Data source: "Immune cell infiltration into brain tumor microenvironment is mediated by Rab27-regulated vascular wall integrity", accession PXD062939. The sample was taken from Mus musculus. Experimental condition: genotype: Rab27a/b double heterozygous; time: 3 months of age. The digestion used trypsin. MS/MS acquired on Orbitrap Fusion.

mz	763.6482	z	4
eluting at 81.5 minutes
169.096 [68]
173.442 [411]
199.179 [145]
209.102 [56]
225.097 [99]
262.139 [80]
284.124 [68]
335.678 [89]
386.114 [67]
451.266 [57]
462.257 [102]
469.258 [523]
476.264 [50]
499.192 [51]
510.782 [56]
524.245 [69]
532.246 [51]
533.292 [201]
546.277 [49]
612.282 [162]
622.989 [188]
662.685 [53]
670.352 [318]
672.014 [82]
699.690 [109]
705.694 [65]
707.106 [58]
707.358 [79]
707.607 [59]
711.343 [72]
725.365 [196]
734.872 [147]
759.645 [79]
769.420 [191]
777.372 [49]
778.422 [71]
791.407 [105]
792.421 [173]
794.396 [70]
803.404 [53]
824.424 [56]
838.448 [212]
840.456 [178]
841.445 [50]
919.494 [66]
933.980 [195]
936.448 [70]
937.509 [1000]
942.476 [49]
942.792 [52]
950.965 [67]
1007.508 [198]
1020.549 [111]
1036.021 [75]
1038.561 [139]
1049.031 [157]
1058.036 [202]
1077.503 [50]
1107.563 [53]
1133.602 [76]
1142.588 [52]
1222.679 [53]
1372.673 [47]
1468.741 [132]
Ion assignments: y2 262.139, y4 462.257, y5 533.292, y6 670.352, y6^2 335.678, y7 769.420, y8 840.456, y14 1468.741, y14^2 734.872, y15^2 803.404, y18^2 950.965, y21^2 1107.563, y26^3 942.476, y26^4 707.106, b4 451.266, b5 612.282, b6 725.365, b7 838.448, b8 937.509, b8^2 469.258, b9 1038.561, b11 1222.679, b14^2 792.421, b17^2 933.980, b17^3 622.989, b18^2 1007.508, b18^3 672.014, b19^2 1058.036, b19^3 705.694, y15-H2O^2 794.396, b6-H2O 707.358, b8-H2O 919.494, b9-H2O 1020.549, b9-H2O^2 510.782, b19-H2O^2 1049.031, a2 199.179, int(PA) 169.096, int(HA) 209.102, int(SH) 225.097, int(PAD) 284.124, int(SHC[+58.0055]) 386.114, int(PAVHA) 476.264
Candidate: LLSHC[+58.0055]LLVTLASHHPADFTPAVHASLDK
Est. probability: 90%
Observed mass: 3050.564 Da